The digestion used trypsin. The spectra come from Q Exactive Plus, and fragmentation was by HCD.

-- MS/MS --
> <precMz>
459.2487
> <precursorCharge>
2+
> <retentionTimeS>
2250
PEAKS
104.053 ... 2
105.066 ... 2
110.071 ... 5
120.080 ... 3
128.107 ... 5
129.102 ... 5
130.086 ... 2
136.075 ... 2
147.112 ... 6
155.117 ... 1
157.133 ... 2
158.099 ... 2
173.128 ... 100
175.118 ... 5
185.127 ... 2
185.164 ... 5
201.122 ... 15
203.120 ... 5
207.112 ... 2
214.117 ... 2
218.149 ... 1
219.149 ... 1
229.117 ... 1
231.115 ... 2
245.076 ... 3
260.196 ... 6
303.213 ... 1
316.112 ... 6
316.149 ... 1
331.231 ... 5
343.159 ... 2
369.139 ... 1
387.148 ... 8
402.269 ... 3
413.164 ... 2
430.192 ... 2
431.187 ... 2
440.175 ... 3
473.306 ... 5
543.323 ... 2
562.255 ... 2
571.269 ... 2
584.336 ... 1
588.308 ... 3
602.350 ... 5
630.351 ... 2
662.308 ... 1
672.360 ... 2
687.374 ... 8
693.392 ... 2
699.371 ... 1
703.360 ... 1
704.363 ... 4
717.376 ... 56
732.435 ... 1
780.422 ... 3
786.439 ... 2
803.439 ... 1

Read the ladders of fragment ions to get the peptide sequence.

The precursor, m/z 459.2487 with charge state 2+, has neutral mass 916.483 Da.

Here is the y series, read from the C-terminus and starting from water plus a proton (19.018):
y1 147.112: +128.094 = K
y2 260.196: +113.084 = L/I
y3 331.231: +71.035 = A
y4 402.269: +71.038 = A
y5 473.306: +71.037 = A
y6 602.350: +129.044 = E
y7 717.376: +115.026 = D
From the last y ion to the intact peptide (MH+): 200.11 = a gap that may be L/I + S, or T + V (this step gives no order)

For the b series, read from the N-terminus and start from a proton (1.007):
b2 201.122: +200.115 = a gap that may be L/I + S, or T + V (this step gives no order)
b3 316.149: +115.027 = D

Result: (200.115 Da)DEAAALK, incomplete where a mass is shown. Each L may be isoleucine.

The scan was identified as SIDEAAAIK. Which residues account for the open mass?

- SI: calculated 200.116, observed 200.115
Total: 916.487 Da calculated, 916.483 Da from the precursor.

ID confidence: almost certain
Assigned peaks: 173.128 (a_2), 717.376 (y_7), 201.122 (b_2), 387.148 (internal-DEAA), 147.112 (y_1), 316.112 (internal-DEA), 260.196 (y_2), 473.306 (y_5), 129.102 (y_1-18), 602.350 (y_6), 331.231 (y_3), 245.076 (internal-DE), 402.269 (y_4), 130.086 (y_1-17), 343.159 (internal-EAAA), 214.117 (internal-AAA), 157.133 (internal-AI-28), 185.127 (internal-AI), 699.371 (y_7-18), 316.149 (b_3), 229.117 (internal-ID), 584.336 (y_6-18)